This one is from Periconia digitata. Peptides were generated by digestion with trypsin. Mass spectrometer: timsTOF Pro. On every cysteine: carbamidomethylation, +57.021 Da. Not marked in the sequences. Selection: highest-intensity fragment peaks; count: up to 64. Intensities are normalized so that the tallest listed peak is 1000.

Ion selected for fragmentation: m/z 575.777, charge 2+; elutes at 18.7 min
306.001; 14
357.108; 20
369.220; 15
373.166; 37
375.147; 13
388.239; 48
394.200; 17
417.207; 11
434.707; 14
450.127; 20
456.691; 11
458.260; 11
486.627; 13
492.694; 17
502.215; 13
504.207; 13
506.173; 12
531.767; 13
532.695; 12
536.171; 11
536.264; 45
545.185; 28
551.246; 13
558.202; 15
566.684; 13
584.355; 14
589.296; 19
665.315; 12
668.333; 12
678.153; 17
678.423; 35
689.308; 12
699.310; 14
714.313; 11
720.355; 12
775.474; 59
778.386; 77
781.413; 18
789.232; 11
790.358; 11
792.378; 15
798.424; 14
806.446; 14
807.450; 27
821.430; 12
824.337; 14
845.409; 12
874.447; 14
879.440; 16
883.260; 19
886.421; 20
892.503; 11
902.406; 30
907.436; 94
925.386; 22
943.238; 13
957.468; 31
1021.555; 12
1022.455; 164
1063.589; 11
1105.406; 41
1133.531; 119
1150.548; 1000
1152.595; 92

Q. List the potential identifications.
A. KDEIEMVMR, very strong

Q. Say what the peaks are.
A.
b3: 373.166
y4: 536.264
y5: 665.315
y6: 778.386
b7: 845.409
y7: 907.436
y8: 1022.455
parent: 1150.548

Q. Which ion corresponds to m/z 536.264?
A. m/z 536.264 is due to y4, that is, the last 4 residues (MVMR), charge 1+.

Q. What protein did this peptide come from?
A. S-adenosyl-L-methionine-dependent methyltransferase (PDIGIT_LOCUS3212, A0A9W4U6Z2), residues 206 to 214.

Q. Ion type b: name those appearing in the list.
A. b3 and b7.